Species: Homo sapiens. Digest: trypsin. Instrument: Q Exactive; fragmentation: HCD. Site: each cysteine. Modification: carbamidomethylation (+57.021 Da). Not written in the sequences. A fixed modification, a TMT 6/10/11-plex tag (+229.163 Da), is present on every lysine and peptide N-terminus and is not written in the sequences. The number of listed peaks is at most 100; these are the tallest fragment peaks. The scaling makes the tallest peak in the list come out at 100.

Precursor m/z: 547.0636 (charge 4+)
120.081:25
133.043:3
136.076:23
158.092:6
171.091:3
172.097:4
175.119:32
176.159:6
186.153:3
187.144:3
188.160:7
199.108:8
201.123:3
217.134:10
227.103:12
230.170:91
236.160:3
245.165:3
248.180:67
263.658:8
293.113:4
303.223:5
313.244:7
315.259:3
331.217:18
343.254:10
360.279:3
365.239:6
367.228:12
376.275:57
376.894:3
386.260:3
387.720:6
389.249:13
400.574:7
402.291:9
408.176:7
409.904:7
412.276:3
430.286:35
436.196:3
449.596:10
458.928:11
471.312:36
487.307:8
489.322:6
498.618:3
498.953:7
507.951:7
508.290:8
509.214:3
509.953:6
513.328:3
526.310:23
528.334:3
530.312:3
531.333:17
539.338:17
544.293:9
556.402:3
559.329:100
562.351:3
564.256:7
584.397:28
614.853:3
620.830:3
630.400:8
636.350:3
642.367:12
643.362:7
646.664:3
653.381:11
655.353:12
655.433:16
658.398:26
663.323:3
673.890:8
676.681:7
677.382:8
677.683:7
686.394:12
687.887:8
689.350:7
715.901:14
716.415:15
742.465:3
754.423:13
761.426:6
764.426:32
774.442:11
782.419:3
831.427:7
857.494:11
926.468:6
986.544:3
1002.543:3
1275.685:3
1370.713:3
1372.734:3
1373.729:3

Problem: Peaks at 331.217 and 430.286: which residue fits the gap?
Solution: The separation is 99.069, consistent with valine (V) at residue mass 99.068.

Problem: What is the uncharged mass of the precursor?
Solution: It is 2184.225 Da, since (m/z − 1.00728) × 4 gives that value.

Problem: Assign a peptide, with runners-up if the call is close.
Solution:
  TVEVPFKGDVEHTIR, probability 99%

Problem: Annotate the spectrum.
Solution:
175.12,y1
389.25,y3
526.31,y4
263.66,y4++
655.35,y5
754.42,y6
926.47,y8
642.37,y9++
715.90,y10++
764.43,y11++
509.95,y11+++
331.22,b1
430.29,b2
559.33,b3
658.40,b4
716.42,b9++
158.09,y1-NH3
412.28,b2-H2O
303.22,a1
402.29,a2
531.33,a3
630.40,a4
530.31,KGD internal
562.35,FKG internal
677.38,FKGD internal
120.08,imm F
230.17,intact tag

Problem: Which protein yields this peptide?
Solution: GMP reductase 2 (GMPR2, Q9P2T1), residues 292 to 306.

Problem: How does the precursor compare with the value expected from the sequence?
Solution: The calculated m/z is 547.0650, so the error is -2.5 ppm.